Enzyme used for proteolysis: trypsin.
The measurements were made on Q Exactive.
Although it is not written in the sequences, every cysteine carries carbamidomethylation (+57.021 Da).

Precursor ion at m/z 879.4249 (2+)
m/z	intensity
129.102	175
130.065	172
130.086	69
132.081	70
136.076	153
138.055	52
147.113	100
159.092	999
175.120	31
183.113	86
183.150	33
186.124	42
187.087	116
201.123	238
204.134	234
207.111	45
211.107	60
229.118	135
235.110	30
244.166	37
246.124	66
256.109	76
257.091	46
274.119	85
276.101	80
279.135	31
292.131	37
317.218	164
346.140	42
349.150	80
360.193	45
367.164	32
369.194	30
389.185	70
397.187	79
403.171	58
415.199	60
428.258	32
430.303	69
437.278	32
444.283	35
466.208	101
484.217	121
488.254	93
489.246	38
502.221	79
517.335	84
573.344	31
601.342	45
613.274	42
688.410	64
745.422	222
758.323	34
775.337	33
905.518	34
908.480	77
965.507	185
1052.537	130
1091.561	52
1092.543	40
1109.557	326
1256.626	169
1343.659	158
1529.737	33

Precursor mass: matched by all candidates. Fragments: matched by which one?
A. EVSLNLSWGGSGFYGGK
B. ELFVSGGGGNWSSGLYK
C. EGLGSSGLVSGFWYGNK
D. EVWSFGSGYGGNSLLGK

D, that is, EVWSFGSGYGGNSLLGK. The matched b and y ions number 5 for A, 1 for B, 1 for C and 15 for D.

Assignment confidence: 0.99
Labelled peaks:
- y1-H2O, 129.102
- y1-NH3, 130.086
- Imm-Y, 136.076
- y1, 147.113
- Imm-W, 159.092
- y2-H2O, 186.124
- a2, 201.123
- y2, 204.134
- int(SF-CO), 207.111
- b2-H2O, 211.107
- b2, 229.118
- int(SF), 235.110
- int(WS-CO), 246.124
- int(WS-H2O), 256.109
- int(WS), 274.119
- int(SFG), 292.131
- y3, 317.218
- int(FGSG), 349.150
- b3-H2O, 397.187
- b3, 415.199
- y4, 430.303
- b4-H2O, 484.217
- y5, 517.335
- y8, 745.422
- b7-H2O, 775.337
- y9, 908.480
- y10, 965.507
- y11, 1052.537
- y12, 1109.557
- y13, 1256.626
- y14, 1343.659
- y15, 1529.737